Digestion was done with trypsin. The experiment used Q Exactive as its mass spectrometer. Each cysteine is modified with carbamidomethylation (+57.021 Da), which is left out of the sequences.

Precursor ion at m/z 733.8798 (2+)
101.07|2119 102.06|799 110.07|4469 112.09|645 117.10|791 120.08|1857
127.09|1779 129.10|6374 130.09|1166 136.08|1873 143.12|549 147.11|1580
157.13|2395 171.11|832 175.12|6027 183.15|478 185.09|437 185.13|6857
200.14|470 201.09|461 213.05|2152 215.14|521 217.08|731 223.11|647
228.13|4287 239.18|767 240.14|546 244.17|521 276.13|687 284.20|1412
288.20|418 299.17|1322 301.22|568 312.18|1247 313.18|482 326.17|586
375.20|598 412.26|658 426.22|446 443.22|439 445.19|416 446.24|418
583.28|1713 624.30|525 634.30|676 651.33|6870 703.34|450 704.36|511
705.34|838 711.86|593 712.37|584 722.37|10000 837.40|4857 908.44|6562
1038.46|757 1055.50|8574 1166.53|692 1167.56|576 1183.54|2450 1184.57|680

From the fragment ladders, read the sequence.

The precursor appears at m/z 733.8798 with charge 2+; its neutral mass is 1465.745 Da.

For the y series, read from the C-terminus and start from water plus a proton (19.018):
y1 175.12: +156.10 = R
y2 312.18: +137.06 = H
y3 426.22: +114.04 = N
y5 651.33: +225.11 = possibly P + Q (order not shown)
y6 722.37: +71.04 = A
y7 837.40: +115.03 = D
y8 908.44: +71.04 = A
y9 1055.50: +147.06 = F
Step from the last y ion to MH+: 411.25 = an unresolved gap

Take a proton (1.007) as the start and read the b series from the N-terminus:
b2 185.13: +184.12 = possibly A + L/I (order not shown)
b3 284.20: +99.07 = V
b4 412.26: +128.06 = Q

That gives [gap 184.12]VQFADA[gap 225.11]NHR; these steps do not settle the rest.

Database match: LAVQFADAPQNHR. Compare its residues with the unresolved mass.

- LA: calculated 184.121, observed 184.12
- PQ: calculated 225.111, observed 225.11
Calculated mass 1465.743 Da; observed 1465.745 Da.

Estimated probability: 99%
Ions assigned:
722.37  y6
1055.50  y9
651.33  y5
185.13  b2
908.44  y8
175.12  y1
837.40  y7
110.07  immonium H
228.13  internal-VQ
157.13  a2
101.07  immonium Q
120.08  immonium F
583.28  y10-H2O++
284.20  b3
299.17  internal-AVQ
312.18  y2
705.34  y6-NH3
171.11  internal-AV
1166.53  y10-NH3
276.13  internal-QF
634.30  y5-NH3
412.26  b4
112.09  immonium R-NH3
375.20  internal-VQF
143.12  internal-AV-CO
200.14  internal-VQ-CO
426.22  y3
446.24  internal-AVQF